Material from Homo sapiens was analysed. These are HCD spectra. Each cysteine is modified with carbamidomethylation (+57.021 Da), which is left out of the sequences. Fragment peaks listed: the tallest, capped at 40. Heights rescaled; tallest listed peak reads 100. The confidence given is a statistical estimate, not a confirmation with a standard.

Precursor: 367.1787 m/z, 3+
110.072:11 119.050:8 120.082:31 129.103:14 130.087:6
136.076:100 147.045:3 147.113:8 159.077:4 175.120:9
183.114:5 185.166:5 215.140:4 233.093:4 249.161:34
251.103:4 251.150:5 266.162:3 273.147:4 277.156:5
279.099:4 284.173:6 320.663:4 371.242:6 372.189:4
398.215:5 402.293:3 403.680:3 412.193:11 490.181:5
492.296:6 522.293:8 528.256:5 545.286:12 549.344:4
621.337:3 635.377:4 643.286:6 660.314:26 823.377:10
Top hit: YIYDFNHK, firm
Mods: none | Elemental formula: C53H70N12O14 | Theoretical neutral mass: 1098.5134 Da | Precursor neutral mass: 1098.514 Da | Residues the ladder does not order: Y1-I2
What each peak is:
147.113 y1 +K
284.173 y2 +H
398.215 y3 +N
545.286 y4 +F
273.147 y4(2+)
660.314 y5 +D
823.377 y6 +Y
412.193 y6(2+)
277.156 b2 +YI
129.103 y1-H2O
130.087 y1-NH3
266.162 y2-H2O
528.256 y4-NH3
643.286 y5-NH3
403.680 y6-NH3(2+)
249.161 a2
251.103 internal YD-CO
279.099 internal YD
110.072 imm H
120.082 imm F
136.076 imm Y